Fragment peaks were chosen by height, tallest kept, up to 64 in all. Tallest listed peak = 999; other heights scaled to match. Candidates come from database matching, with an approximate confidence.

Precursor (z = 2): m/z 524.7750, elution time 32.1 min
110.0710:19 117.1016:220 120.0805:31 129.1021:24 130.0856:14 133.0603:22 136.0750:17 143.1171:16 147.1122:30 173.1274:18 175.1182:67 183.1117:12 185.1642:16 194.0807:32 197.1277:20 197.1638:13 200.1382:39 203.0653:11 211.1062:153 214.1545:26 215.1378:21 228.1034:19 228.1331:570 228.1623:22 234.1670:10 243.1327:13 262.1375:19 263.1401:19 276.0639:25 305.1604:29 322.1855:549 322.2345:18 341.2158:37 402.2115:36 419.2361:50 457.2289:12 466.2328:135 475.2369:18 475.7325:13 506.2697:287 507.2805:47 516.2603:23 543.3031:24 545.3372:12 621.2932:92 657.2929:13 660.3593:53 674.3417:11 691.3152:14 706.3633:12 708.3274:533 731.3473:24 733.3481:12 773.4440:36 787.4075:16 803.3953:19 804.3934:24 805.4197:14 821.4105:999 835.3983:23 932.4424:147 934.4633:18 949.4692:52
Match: VQISDSPFR (confidence 99%)
Matched intensity: 79% | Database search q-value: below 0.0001 | Protein match: Inorganic pyrophosphatase 2, mitochondrial (PPA2, Q9H2U2) | Protein positions: 293-301 | Taxon: Homo sapiens | Precursor neutral mass: 1047.535 Da | Termini: one end was not made by the enzyme
Interpreted peaks: 120.0805 is F immonium, 175.1182 is y1+, 200.1382 is a2+, 203.0653 is int. SD, 211.1062 is b2-NH3+, 228.1331 is b2+, 305.1604 is y2-NH3+, 322.1855 is y2+, 341.2158 is b3+, 402.2115 is y3-NH3+, 419.2361 is y3+, 466.2328 is y8-H2O++, 475.2369 is y8++, 506.2697 is y4+, 516.2603 is p-NH3++, 621.2932 is y5+, 708.3274 is y6+, 803.3953 is y7-H2O+, 821.4105 is y7+, 932.4424 is y8-NH3+, 949.4692 is y8+

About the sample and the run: In terms of species, the sample is from Homo sapiens. Proteomic analysis of colon biopsy tissue from ulcerative colitis patients, comparing responders and non-responders to infliximab, and severe versus mild disease without infliximab history. The aim is to identify candidate drug targets and predictors of non-response to infliximab. Recorded for this sample: material: colon biopsy tissue; clinical group: severe ulcerative colitis; treatment: none (no infliximab history). Protein digestion was performed with trypsin. These are HCD spectra acquired on Orbitrap Exploris 480.